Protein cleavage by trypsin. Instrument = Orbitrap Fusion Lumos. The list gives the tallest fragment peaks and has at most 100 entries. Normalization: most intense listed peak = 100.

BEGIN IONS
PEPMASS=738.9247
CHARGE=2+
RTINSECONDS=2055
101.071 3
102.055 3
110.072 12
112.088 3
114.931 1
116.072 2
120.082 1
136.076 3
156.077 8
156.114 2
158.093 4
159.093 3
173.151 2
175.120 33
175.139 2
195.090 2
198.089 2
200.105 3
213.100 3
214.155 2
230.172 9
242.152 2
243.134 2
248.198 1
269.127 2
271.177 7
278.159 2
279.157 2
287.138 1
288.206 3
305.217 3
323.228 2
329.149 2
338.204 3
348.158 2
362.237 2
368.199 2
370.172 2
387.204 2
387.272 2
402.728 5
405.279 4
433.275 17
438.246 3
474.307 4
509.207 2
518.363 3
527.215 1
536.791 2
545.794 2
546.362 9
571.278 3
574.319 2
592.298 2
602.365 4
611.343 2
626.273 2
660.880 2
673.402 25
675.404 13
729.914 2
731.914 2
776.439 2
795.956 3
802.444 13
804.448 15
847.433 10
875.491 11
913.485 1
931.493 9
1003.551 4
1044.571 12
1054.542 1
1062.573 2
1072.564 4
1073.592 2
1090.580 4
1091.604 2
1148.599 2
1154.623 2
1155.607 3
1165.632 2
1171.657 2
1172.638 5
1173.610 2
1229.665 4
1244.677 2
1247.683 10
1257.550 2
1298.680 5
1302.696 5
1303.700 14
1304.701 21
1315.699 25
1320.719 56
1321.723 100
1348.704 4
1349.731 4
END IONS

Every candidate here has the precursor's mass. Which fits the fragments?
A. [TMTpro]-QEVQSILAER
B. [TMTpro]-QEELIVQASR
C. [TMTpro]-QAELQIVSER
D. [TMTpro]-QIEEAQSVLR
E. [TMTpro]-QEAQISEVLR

[TMTpro]-QIEEAQSVLR (D).

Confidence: confident
Interpreted peaks: 101.071 is immonium Q; 102.055 is immonium E; 112.088 is immonium R-NH3; 158.093 is y1-NH3+; 175.120 is y1+; 269.127 is int. AQS-H2O; 271.177 is y2-NH3+; 287.138 is int. AQS; 288.206 is y2+; 305.217 is whole tag; 329.149 is int. EAQ; 387.272 is y3+; 405.279 is a1+; 433.275 is b1+; 474.307 is y4+; 518.363 is a2+; 546.362 is b2+; 602.365 is y5+; 673.402 is y6+; 675.404 is b3+; 729.914 is precursor-H2O++; 802.444 is y7+; 804.448 is b4+; 875.491 is b5+; 913.485 is y8-H2O+; 931.493 is y8+; 1003.551 is b6+; 1044.571 is y9+; 1072.564 is b7-H2O+; 1090.580 is b7+